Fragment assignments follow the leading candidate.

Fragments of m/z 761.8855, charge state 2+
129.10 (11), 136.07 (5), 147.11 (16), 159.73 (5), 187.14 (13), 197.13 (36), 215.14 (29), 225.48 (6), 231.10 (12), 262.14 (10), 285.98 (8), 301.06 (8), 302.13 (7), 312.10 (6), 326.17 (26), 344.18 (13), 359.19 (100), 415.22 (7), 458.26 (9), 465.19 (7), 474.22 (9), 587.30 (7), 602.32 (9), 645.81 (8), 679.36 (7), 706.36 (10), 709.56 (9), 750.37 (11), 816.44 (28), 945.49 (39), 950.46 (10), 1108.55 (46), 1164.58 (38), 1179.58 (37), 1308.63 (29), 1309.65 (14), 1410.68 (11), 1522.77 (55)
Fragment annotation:
y1 +K: 147.11
y2 +D: 262.14
y3 +P: 359.19
y4 +D: 474.22
y5 +K: 602.32
y7 +TL: 816.44
y8 +E: 945.49
y9 +Y: 1108.55
y10 +A: 1179.58
y11 +E: 1308.63
b2 +IT: 215.14
b3 +E: 344.18
b4 +A: 415.22
b10: 1164.58
y1-H2O: 129.10
y11-H2O++: 645.81
b2-H2O: 197.13
b3-H2O: 326.17
a2: 187.14
precursor: 1522.77
TE internal: 231.10
TEA internal: 302.13
TLKD internal: 458.26
Y immonium: 136.07
Likeliest peptide: ITEAYETLKDPDK - 99%
Modified residues: none
Intensity explained: 83%
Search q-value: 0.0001
From protein: DnaJ homolog subfamily C member 10 (LOC113497229, A0A7E5VWJ3)
Location: 645-657
Observed mass: 1521.756 Da
Stretches of unproven order: I1-T2, T7-L8

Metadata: Species in the dataset: Spodoptera frugiperda and Trichoplusia ni. Sample conditions: strain: High Five; material: cells; extract: tryptic peptides, high pH reversed-phase prefractionated; method: MaxQuant Andromeda peak list, HCD FTMS. Digestion: trypsin. Fragment m/z values are singly charged equivalents where a charge could be assigned, and as recorded otherwise.